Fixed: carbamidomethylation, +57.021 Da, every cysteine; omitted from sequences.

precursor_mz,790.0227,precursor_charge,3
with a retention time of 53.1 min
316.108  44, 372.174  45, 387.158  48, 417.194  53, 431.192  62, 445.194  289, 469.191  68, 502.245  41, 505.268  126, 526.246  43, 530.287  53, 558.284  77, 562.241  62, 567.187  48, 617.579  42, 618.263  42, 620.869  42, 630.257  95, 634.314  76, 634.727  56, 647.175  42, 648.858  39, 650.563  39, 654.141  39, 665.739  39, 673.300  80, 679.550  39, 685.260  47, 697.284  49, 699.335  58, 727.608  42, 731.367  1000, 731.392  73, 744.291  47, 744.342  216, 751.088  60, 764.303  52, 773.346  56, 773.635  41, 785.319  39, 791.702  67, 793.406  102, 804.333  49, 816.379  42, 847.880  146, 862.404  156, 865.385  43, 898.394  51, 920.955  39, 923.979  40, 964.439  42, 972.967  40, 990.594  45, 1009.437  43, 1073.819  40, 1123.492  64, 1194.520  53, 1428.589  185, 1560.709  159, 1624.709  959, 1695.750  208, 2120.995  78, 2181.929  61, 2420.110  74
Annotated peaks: 372.174 (internal-EEI) | 417.194 (a4) | 431.192 (internal-PVSM(+15.99)) | 445.194 (b4) | 505.268 (y5) | 558.284 (b5) | 562.241 (y10++) | 634.314 (y6) | 673.300 (b6) | 731.367 (y7) | 744.342 (b7) | 804.333 (y15-NH3++) | 862.404 (y8) | 1009.437 (y9) | 1123.492 (y10) | 1194.520 (y11) | 1428.589 (y13) | 1560.709 (y15-CH4SO) | 1624.709 (y15) | 1695.750 (y16) | 2181.929 (y20)
Best hit: SVEEIDAPVSM(+15.99)ANM(+15.99)MPETSAAR
Chance of being right: 0.99
Other contenders: none
Monoisotopic mass: 2367.0392 Da
Mass error: +3.0 ppm
Matched intensity: 64%
Observed mass: 2367.046 Da
Residues whose order the peaks leave open: S1-V2, P8-V9, S10-M11, T18-R22

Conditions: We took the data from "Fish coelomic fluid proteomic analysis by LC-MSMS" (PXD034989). The digesting enzyme was trypsin. Instrument | timsTOF Pro.